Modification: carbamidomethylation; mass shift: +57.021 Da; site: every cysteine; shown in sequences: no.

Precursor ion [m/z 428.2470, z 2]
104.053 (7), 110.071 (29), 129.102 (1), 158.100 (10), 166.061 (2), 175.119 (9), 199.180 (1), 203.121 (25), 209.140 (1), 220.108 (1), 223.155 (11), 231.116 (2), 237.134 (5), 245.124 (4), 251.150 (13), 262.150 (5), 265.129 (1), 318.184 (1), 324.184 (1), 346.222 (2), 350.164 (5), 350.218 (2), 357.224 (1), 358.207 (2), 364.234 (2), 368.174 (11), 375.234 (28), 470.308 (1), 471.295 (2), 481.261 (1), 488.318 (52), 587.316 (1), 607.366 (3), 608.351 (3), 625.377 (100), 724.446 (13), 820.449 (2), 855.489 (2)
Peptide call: MVHLLSR
Confidence in the match: near certain
Also possible: n/a
Mods: none | Chemical formula: C37H66N12O9S | Monoisotopic mass: 854.4796 Da | Mass error: -0.2 ppm | Intensity explained: 93% | Bonds covered: 6 of 6 | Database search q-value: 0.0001 | Neutral mass: 854.479 Da | Order taken from the database: none
Fragment annotation: 175.119 y1; 262.150 y2; 375.234 y3; 488.318 y4; 625.377 y5; 724.446 y6; 231.116 b2; 368.174 b3; 481.261 b4; 245.124 y2-NH3; 357.224 y3-H2O; 358.207 y3-NH3; 470.308 y4-H2O; 471.295 y4-NH3; 607.366 y5-H2O; 608.351 y5-NH3; 350.164 b3-H2O; 203.121 a2; 855.489 prec; 209.140 internal VH-CO; 223.155 internal HL-CO; 237.134 internal VH; 251.150 internal HL; 350.218 internal VHL; 364.234 internal HLL; 104.053 imm(M); 110.071 imm(H)

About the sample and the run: Conditions of this sample: material: cells. Proteolytic enzyme: trypsin. What were the spectra measured on? Orbitrap Fusion Lumos.